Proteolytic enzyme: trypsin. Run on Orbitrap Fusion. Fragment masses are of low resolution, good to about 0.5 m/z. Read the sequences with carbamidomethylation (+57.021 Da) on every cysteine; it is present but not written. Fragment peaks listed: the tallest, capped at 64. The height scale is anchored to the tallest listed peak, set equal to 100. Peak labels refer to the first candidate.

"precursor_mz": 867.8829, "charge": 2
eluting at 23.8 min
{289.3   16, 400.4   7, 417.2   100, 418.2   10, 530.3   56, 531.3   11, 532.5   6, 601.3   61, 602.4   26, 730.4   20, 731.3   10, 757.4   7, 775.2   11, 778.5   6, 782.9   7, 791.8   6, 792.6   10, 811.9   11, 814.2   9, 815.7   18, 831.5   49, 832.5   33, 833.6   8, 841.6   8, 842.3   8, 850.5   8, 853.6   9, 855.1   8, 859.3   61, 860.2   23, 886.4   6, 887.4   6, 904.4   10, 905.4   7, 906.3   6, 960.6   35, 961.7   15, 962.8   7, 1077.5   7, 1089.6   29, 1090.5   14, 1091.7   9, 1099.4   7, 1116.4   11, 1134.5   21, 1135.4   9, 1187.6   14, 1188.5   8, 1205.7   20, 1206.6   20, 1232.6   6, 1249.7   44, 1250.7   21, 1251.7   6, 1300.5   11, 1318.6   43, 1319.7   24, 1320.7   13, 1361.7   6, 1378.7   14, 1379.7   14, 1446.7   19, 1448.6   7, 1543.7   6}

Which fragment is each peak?
289.3 is y2 +NR | 417.2 is y3 +Q | 530.3 is y4 +I | 601.3 is y5 +A | 730.4 is y6 +E | 831.5 is y7 +T | 960.6 is y8 +E | 1089.6 is y9 +E | 1249.7 is y10 +C | 1378.7 is y11 +E | 782.9 is y13(2+) +AD | 904.4 is b8 | 1134.5 is b10 +TE | 1205.7 is b11 +A | 1318.6 is b12 +I | 1446.7 is b13 +Q | 400.4 is y3-NH3 | 1232.6 is y10-NH3 | 1361.7 is y11-NH3 | 757.4 is b7-H2O | 886.4 is b8-H2O | 1187.6 is b11-H2O | 1300.5 is b12-H2O | 1543.7 is b14-NH3 | 859.3 is precursor-H2O(2+) | 418.2 is y3 13C | 531.3 is y4 13C | 602.4 is y5 13C | 731.3 is y6 13C | 832.5 is y7 13C | 905.4 is b8 13C | 961.7 is y8 13C | 1090.5 is y9 13C | 1135.4 is b10 13C | 1188.5 is b11-H2O 13C | 1250.7 is y10 13C | 1319.7 is b12 13C | 1379.7 is y11 13C

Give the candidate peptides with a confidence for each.
1. IGADECEETEAIQNR	very strong

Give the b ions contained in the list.
b8, b10, b11, b12 and b13.

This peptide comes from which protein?
Alpha-amylase (PTZ04_00030, A0ABT5UI82), residues 107 to 121; the same sequence is also encoded elsewhere (other genes: 1).